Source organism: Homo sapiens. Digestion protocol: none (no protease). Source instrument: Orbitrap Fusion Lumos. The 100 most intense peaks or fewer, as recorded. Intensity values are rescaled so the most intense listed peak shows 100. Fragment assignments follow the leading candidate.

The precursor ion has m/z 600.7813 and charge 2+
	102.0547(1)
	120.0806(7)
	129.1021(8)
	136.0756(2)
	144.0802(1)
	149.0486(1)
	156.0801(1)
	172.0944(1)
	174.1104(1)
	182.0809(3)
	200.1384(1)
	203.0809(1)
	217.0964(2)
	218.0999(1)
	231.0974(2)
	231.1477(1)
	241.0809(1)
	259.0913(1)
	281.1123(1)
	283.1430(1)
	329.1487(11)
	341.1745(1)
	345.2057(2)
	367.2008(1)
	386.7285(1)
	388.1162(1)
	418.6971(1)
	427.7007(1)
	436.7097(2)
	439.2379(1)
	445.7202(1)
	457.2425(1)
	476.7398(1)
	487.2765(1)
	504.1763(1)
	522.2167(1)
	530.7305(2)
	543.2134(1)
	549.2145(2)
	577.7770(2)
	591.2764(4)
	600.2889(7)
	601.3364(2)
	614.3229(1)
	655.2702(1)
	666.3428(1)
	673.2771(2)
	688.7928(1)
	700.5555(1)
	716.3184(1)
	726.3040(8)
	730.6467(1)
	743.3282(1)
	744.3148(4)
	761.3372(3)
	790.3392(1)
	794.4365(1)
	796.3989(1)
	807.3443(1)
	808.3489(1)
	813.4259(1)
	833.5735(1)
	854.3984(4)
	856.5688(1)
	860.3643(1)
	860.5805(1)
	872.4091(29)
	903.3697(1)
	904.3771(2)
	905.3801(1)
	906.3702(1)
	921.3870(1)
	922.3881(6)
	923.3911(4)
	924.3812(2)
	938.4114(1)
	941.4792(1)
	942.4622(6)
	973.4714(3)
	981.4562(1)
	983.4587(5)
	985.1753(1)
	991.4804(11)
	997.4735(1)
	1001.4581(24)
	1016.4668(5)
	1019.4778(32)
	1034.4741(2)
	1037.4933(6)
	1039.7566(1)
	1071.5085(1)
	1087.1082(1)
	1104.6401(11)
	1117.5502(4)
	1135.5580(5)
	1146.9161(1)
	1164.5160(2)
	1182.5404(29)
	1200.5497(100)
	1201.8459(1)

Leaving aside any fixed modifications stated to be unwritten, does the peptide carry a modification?
The answer is no.

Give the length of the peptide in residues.
Length: 9 residues.

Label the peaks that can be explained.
{"182.0809": "y1 +Y", "329.1487": "y2 +F", "457.2425": "y3 +K", "813.4259": "y6 +REA", "942.4622": "y7 +E", "1071.5085": "y8 +E", "259.0913": "b2 +EE", "673.2771": "b5 +ERE", "744.3148": "b6 +A", "872.4091": "b7 +K", "436.7097": "b7(2+)", "1019.4778": "b8 +F", "796.3989": "y6-NH3", "241.0809": "b2-H2O", "655.2702": "b5-H2O", "726.3040": "b6-H2O", "854.3984": "b7-H2O", "427.7007": "b7-H2O(2+)", "1001.4581": "b8-H2O", "102.0547": "a1", "231.0974": "a2", "716.3184": "a6", "991.4804": "a8", "1200.5497": "parent", "120.0806": "immonium F", "136.0756": "immonium Y"}

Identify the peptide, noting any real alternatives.
EEEREAKFY
Match probability: 0.99
Probable co-eluting peptide: EEM[Oxidation]KSGLKDF [z=2] - y2 281.1123, y6 666.3428, y7 794.4365, y8 941.4792, b9 1034.4741